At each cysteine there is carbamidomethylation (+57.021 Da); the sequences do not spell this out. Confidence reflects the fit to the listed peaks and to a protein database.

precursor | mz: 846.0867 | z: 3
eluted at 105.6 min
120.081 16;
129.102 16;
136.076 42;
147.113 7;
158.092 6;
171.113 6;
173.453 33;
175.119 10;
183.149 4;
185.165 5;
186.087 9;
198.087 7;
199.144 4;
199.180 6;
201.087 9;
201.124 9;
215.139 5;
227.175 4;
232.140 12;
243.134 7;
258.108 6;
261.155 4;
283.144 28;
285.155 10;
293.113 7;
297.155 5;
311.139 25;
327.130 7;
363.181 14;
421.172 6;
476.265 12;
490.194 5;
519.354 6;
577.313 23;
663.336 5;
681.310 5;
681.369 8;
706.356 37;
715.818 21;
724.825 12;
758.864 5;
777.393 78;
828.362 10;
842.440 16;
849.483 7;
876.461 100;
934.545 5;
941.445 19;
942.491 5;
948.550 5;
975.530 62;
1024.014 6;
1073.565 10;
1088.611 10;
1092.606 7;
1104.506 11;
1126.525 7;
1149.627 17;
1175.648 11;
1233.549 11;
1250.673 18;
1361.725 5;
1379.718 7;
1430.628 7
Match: YFMEKEIYEQSLVVAETLMGR, almost certain
Elemental formula: C114H178N26O35S2 | Calculated mass: 2535.2389 Da | Bonds covered: 16 of 20 | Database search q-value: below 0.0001 | From protein: Glutamine--fructose-6-phosphate aminotransferase [isomerizing] (glmS, A0AA86AN94) | Residues the ladder does not order: Y1-F2, M3-E6
What each peak is:
120.08: imm(F)
136.08: imm(Y)
158.09: y1-17
171.11: int. VA
175.12: y1
199.14: int. VV
201.09: int. AE
201.12: int. SL
215.14: int. TL
232.14: y2
243.13: int. EI
258.11: int. EQ
283.14: a2
293.11: int. YE
311.14: b2
363.18: y3
421.17: int. YEQ
476.27: y4
577.31: y5
681.31: b10^2+
706.36: y6
715.82: b11-18^2+
724.83: b11^2+
777.39: y7
828.36: b6
876.46: y8
941.45: b7
975.53: y9
1088.61: y10
1104.51: b8
1175.65: y11
1233.55: b9
1430.63: b11-18

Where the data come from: Species in the dataset: Sulfurospirillum multivorans and Sulfurospirillum cavolei NBRC 109482. Experimental condition: material: cells; extract: crude extract, short SDS gel cleanup. The digestion used trypsin. Spectra were recorded on Orbitrap Fusion using HCD fragmentation.